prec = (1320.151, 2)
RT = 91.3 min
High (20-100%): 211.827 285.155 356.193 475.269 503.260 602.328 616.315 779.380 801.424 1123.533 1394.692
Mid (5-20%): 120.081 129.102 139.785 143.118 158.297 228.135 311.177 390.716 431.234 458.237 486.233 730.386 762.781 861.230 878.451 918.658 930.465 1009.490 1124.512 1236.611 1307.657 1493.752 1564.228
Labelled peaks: {"immonium F": 120.081, "a_1": 143.118, "b_2": 228.135, "b_3": 285.155, "b_4": 356.193, "y_5": 431.234, "a_5": 475.269, "b_5": 503.260, "b_6": 602.328, "y_8": 616.315, "b_7": 730.386, "y_9": 779.380, "b_8": 801.424, "y_10": 878.451, "b_9": 930.465, "y_11": 1009.490, "y_12": 1123.533, "y_13": 1236.611, "y_14": 1307.657, "y_15": 1394.692, "y_16": 1493.752}
Call: [Carbamidomethyl]-IGGAFVQAESEVSAINMVYGGAGAGAR
Est. probability: 75%
Neutral mass: 2638.287 Da

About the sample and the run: The sample is from Clostridioides difficile 630. The sample: strain: 630; material: spores; extract: total spore proteins, urea 8 M. The proteins were cleaved with trypsin. The spectra come from Q Exactive HF, and fragmentation was by HCD.